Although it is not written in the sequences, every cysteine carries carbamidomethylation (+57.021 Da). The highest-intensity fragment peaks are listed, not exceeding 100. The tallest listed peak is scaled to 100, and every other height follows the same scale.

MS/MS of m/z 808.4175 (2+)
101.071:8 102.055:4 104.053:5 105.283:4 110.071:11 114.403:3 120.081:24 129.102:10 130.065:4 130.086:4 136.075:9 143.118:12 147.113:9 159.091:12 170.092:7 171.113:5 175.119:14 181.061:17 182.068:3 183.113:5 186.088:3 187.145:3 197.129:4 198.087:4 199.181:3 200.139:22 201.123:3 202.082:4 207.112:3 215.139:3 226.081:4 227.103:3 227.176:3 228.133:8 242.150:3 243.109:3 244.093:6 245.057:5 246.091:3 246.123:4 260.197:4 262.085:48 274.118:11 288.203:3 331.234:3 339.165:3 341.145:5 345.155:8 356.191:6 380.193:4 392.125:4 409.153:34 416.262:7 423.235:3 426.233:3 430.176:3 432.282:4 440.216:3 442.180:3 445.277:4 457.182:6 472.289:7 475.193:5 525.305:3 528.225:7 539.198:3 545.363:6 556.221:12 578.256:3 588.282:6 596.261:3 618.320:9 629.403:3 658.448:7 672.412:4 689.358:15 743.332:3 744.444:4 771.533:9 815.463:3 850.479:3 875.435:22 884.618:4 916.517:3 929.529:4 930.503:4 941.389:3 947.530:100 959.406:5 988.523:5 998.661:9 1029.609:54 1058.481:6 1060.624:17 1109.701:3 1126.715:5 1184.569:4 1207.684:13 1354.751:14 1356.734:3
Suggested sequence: NM[+15.9949]FFIPSGLAVFTR
Confidence: 99%
Modified residues: oxidation on M2 | Formula: C76H114N18O19S | Calculated mass: 1614.8228 Da | Backbone bonds with an ion: 7 of 13 | Measured neutral mass: 1614.820 Da | Order not fixed by the main ion series: N1-M2, S7-V11, F12-T13
Assignments:
175.119 y1 +R
423.235 y3 +FT
850.479 y8
947.530 y9 +P
1060.624 y10 +I
1207.684 y11 +F
1354.751 y12 +F
262.085 b2 +NM[+15.9949]
409.153 b3 +F
556.221 b4 +F
929.529 y9-H2O
930.503 y9-NH3
198.087 b2-CH4SO
245.057 b2-NH3
345.155 b3-CH4SO
392.125 b3-NH3
539.198 b4-NH3
528.225 a4
242.150 GLA internal
426.233 PSGLA internal
442.180 M[+15.9949]FF internal
525.305 PSGLAV internal
104.053 Imm-M
120.081 Imm-F
Probably mixed in: ELHSEFSEVMNEIWASDQIR/3 at m/z 807.38, with y2 288.203, b3 380.193, y3 416.262, y5 618.320, y6 689.358, b6 743.332, y7 875.435, b8 959.406, y8 988.523, b9 1058.481

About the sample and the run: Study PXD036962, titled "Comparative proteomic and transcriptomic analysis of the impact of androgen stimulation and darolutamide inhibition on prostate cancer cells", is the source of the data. Taxonomy: Homo sapiens. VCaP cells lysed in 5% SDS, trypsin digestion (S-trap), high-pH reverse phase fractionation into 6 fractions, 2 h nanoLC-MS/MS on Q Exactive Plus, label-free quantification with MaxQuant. Experimental condition: strain: VCaP; material: prostate cancer cell line. Proteolytic enzyme: trypsin. The measurements used Q Exactive Plus as the mass spectrometer and HCD for fragmentation.